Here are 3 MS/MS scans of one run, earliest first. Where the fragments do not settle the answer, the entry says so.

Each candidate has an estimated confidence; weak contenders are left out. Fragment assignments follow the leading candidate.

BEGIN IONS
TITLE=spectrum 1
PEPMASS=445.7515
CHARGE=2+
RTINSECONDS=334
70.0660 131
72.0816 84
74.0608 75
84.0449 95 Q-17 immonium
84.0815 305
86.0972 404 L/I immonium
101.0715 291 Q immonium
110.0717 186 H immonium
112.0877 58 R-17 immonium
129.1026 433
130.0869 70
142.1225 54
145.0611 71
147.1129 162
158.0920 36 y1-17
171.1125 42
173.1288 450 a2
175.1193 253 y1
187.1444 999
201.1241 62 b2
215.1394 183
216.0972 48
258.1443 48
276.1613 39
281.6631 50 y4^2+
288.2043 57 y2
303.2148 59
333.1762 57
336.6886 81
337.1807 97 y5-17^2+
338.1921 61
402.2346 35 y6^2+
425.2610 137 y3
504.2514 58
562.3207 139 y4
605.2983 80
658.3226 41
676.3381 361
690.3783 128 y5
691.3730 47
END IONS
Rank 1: SIQHHLR [probable, 95%]
Error: +0.2 ppm
Matched intensity: 41%

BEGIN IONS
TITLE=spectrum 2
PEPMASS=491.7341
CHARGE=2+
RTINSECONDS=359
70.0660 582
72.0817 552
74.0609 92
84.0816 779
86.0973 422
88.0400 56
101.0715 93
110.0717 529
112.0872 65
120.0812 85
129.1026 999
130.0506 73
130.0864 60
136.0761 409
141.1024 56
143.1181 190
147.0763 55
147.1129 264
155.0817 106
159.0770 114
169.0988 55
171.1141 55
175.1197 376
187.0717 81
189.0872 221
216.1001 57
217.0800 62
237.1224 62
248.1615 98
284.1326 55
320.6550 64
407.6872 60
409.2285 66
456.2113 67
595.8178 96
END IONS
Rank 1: unassigned

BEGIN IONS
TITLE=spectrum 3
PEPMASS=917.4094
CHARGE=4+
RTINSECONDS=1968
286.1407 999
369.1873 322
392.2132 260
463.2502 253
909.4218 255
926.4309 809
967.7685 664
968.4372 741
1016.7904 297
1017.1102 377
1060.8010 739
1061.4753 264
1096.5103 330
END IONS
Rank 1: unidentified

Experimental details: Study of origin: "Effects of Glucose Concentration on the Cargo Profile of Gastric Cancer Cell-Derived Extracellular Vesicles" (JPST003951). Sample: Mus musculus. Recorded for this sample: strain: GAN-KP gastric cancer cells; material: extracellular vesicles from conditioned medium. Digestion of the proteins employed trypsin. Note that the instrument was Q Exactive.